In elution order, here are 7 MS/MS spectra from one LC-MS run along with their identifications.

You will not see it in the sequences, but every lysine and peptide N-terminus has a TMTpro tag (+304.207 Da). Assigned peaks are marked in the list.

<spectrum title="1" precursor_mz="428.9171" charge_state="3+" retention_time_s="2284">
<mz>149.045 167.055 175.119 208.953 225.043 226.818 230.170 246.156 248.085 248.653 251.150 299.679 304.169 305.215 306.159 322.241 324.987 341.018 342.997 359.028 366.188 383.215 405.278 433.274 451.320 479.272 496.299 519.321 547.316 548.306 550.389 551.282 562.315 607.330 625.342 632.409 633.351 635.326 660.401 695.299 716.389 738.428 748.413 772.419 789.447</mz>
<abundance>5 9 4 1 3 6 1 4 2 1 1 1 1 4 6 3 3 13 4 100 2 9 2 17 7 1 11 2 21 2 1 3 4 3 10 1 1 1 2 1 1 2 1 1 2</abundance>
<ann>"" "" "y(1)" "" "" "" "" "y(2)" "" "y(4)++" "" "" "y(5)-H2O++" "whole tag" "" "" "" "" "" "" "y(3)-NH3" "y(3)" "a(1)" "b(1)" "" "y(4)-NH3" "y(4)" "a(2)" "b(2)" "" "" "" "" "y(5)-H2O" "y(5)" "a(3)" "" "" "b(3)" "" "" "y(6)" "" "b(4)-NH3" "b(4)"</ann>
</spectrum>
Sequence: QNLELHAR
Assignment confidence: confident
Calculated mass: 1283.7271 Da | Neutral mass: 1283.729 Da

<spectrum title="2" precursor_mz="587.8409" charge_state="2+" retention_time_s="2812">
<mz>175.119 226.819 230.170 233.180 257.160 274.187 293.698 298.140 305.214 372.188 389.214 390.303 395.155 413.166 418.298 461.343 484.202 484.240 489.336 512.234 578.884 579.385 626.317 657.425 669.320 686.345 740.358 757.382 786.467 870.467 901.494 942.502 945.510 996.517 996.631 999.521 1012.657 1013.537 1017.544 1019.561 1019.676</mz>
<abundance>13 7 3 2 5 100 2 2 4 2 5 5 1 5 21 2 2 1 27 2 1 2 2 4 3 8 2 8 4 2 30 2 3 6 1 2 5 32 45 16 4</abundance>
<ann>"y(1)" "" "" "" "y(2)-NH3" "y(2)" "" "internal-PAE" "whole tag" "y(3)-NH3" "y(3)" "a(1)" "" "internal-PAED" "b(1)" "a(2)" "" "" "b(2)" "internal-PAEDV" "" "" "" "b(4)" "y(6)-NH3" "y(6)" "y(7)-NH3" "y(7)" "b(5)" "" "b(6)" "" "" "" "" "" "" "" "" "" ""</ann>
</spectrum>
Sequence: LAPAEDVR
Assignment confidence: confident
Calculated mass: 1173.6678 Da | Neutral mass: 1173.667 Da

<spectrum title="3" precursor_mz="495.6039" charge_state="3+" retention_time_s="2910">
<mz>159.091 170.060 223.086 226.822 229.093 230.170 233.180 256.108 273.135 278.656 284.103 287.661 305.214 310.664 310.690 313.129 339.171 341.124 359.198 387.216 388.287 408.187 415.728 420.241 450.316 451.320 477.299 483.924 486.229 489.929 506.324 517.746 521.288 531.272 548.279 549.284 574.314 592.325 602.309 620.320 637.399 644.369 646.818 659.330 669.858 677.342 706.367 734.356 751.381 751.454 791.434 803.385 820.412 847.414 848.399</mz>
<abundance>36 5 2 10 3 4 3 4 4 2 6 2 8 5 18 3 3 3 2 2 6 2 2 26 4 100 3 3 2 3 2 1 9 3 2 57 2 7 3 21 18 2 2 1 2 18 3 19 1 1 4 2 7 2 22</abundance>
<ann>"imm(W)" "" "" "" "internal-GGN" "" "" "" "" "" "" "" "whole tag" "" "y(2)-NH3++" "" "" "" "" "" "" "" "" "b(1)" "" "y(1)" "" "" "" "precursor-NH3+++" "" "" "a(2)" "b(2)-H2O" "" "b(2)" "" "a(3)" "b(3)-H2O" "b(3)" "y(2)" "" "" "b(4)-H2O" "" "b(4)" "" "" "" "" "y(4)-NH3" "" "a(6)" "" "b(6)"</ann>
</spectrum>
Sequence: DEAGGNWK
Assignment confidence: confident
Calculated mass: 1483.7916 Da | Neutral mass: 1483.790 Da

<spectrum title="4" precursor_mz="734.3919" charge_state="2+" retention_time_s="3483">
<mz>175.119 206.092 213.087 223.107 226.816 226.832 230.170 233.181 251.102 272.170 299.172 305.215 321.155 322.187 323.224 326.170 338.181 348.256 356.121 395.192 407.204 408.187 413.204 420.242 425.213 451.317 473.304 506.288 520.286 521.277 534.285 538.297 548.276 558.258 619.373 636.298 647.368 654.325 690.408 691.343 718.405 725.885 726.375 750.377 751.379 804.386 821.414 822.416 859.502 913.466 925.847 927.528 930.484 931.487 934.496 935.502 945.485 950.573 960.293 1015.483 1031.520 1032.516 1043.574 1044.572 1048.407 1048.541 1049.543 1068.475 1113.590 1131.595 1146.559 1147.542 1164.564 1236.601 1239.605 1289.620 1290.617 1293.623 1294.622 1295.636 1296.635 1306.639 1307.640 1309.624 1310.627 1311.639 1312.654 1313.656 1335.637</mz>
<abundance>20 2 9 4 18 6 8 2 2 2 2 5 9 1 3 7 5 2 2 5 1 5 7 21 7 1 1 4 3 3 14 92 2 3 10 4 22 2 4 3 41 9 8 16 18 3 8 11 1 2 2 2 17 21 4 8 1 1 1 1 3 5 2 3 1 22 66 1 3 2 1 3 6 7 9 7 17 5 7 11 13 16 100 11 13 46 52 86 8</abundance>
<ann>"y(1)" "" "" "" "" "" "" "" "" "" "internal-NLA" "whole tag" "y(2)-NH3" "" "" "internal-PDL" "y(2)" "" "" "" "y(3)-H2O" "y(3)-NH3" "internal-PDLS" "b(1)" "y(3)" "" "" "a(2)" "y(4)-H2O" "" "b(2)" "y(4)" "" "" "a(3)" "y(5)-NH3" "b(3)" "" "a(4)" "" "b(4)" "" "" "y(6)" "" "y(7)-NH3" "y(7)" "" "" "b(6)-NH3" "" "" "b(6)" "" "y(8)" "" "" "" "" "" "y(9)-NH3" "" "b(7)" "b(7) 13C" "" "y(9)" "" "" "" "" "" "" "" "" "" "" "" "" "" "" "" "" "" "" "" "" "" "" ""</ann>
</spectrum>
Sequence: DNLAPDLSYR
Assignment confidence: confident
Calculated mass: 1466.7690 Da | Neutral mass: 1466.769 Da

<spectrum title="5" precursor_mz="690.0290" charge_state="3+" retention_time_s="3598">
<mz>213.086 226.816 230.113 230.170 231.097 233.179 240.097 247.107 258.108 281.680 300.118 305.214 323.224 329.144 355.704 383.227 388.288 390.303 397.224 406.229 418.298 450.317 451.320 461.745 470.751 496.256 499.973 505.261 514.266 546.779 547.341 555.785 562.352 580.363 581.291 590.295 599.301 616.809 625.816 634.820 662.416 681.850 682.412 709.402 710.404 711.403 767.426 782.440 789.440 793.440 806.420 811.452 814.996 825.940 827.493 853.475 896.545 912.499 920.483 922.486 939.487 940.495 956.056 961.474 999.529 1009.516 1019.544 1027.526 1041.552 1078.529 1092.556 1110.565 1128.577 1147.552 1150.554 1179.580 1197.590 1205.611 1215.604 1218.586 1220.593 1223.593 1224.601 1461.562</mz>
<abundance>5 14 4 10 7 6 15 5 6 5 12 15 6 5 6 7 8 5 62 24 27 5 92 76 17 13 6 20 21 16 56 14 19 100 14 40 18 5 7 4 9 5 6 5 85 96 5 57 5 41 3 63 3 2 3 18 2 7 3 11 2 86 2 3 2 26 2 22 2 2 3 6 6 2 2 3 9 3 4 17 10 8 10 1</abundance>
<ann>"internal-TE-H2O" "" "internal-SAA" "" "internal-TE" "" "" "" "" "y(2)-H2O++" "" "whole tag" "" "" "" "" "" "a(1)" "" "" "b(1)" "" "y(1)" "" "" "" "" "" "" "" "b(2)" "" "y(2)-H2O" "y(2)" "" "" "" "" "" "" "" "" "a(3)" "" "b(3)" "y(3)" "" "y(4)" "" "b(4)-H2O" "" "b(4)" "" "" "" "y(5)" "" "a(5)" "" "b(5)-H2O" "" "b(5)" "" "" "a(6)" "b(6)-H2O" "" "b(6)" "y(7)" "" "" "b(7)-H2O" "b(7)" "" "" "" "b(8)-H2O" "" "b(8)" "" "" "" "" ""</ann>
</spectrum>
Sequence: IEYTESTSAAMEK
Assignment confidence: confident
Calculated mass: 2067.0691 Da | Neutral mass: 2067.065 Da

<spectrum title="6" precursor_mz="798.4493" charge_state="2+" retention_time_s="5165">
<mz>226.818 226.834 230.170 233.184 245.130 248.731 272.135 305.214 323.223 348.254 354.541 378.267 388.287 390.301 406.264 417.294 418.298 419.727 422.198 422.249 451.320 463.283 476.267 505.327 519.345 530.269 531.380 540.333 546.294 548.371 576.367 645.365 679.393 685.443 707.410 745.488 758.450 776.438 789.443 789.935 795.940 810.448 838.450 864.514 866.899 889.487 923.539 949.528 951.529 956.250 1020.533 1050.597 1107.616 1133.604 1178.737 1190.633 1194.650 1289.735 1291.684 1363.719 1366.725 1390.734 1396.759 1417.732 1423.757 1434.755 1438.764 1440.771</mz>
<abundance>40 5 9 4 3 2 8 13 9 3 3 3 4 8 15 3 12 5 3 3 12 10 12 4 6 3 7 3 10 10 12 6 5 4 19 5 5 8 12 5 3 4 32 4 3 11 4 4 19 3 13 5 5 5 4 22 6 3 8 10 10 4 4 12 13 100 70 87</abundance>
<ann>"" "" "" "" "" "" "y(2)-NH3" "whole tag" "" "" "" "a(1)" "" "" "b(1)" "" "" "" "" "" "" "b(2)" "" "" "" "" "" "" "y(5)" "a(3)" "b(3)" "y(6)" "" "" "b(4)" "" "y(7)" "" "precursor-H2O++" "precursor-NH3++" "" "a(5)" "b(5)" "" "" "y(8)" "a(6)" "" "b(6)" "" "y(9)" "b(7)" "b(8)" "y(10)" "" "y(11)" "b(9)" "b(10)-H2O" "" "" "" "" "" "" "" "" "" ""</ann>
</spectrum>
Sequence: TGLMMLVGSINR
Assignment confidence: confident
Calculated mass: 1594.8860 Da | Neutral mass: 1594.884 Da

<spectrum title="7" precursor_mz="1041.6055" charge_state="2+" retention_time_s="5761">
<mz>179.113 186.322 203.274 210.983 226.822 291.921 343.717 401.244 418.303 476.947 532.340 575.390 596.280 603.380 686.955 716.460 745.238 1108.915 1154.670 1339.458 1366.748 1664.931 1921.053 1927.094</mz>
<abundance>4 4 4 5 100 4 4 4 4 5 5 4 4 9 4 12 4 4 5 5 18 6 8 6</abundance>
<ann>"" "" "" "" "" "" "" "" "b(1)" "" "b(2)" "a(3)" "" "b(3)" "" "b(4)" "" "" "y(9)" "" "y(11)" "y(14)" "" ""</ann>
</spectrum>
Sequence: LNALPDVLEQFIHLR
Assignment confidence: probable
Calculated mass: 2081.1958 Da | Neutral mass: 2081.196 Da

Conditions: The enzyme used for digestion was trypsin. MS instrument: Orbitrap Fusion Lumos.